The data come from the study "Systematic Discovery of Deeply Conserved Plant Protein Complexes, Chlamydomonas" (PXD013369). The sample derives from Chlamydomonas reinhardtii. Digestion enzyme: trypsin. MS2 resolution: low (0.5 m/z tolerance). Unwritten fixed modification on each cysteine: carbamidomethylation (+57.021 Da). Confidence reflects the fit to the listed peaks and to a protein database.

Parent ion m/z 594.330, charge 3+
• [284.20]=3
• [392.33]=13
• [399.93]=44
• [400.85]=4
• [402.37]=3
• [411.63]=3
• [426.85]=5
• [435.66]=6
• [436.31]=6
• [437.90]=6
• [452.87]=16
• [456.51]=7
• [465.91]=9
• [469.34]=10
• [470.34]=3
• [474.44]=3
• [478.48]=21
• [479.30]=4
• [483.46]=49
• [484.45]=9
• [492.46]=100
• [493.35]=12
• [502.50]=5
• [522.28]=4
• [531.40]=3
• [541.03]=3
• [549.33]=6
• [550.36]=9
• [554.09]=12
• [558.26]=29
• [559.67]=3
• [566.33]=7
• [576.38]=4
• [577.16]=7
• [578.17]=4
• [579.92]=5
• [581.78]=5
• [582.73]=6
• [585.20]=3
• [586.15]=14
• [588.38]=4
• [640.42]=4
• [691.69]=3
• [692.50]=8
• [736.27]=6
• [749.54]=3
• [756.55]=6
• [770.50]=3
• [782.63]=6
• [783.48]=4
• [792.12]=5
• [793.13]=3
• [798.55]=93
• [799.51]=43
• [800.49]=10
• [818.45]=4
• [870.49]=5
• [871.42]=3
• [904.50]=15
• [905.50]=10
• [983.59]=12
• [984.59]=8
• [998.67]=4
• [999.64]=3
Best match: IRQPAGCSLPLWALAK
Match probability: 0.50
Close rivals: IRQPAGCSIPLWALAK 0.50
I/L variants: identical fragment masses.
Matched peaks for the leading candidate:
• [284.20]=3 <none>
• [392.33]=13 <b7^2+>
• [399.93]=44 <y7^2+>
• [400.85]=4 <none>
• [402.37]=3 <y4>
• [411.63]=3 <none>
• [426.85]=5 <none>
• [435.66]=6 <none>
• [436.31]=6 <none>
• [437.90]=6 <none>
• [452.87]=16 <none>
• [456.51]=7 <y8^2+>
• [465.91]=9 <none>
• [469.34]=10 <none>
• [470.34]=3 <none>
• [474.44]=3 <none>
• [478.48]=21 <none>
• [479.30]=4 <none>
• [483.46]=49 <b9-H2O^2+>
• [484.45]=9 <none>
• [492.46]=100 <b9^2+>
• [493.35]=12 <none>
• [502.50]=5 <none>
• [522.28]=4 <none>
• [531.40]=3 <none>
• [541.03]=3 <none>
• [549.33]=6 <b5-NH3>
• [550.36]=9 <none>
• [554.09]=12 <none>
• [558.26]=29 <none>
• [559.67]=3 <none>
• [566.33]=7 <b5>
• [576.38]=4 <none>
• [577.16]=7 <none>
• [578.17]=4 <none>
• [579.92]=5 <y10^2+>
• [581.78]=5 <none>
• [582.73]=6 <none>
• [585.20]=3 <none>
• [586.15]=14 <none>
• [588.38]=4 <none>
• [640.42]=4 <none>
• [691.69]=3 <none>
• [692.50]=8 <y13^2+>
• [736.27]=6 <none>
• [749.54]=3 <none>
• [756.55]=6 <y14^2+>
• [770.50]=3 <none>
• [782.63]=6 <b14^2+>
• [783.48]=4 <none>
• [792.12]=5 <none>
• [793.13]=3 <none>
• [798.55]=93 <y7>
• [799.51]=43 <y7 M+1>
• [800.49]=10 <none>
• [818.45]=4 <none>
• [870.49]=5 <b8>
• [871.42]=3 <b8 M+1>
• [904.50]=15 <none>
• [905.50]=10 <none>
• [983.59]=12 <b9>
• [984.59]=8 <b9 M+1>
• [998.67]=4 <y9>
• [999.64]=3 <y9 M+1>